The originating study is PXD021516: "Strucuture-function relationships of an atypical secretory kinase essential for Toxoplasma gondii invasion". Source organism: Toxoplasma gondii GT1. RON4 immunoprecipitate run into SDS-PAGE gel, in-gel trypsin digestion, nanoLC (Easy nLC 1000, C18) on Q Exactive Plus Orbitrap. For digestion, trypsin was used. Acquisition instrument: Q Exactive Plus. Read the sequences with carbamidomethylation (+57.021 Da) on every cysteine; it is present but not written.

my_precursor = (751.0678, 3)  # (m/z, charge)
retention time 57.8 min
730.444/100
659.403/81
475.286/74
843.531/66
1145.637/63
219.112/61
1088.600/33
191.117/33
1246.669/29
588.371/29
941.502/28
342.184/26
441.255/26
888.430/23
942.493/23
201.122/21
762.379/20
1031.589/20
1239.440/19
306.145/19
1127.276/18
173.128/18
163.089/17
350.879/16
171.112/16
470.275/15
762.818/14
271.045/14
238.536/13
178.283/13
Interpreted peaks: 173.128: int(VT-CO) | 191.117: a2 | 201.122: int(VT) | 219.112: b2 | 306.145: b3 | 342.184: int(PMI) | 441.255: int(PMIV) | 475.286: y4 | 588.371: y5 | 659.403: y6 | 730.444: y7 | 843.531: y8 | 888.430: b9-H2O | 1031.589: y10 | 1088.600: y11 | 1145.637: y12 | 1246.669: y13
Rank 1: FASSTAPMIVTGGGMLAAINTLK (confidence 0.99)
PTMs: none
Calculated mass: 2250.1752 Da
Mass error: +2.8 ppm
Matched intensity: 76%
Measured neutral mass: 2250.182 Da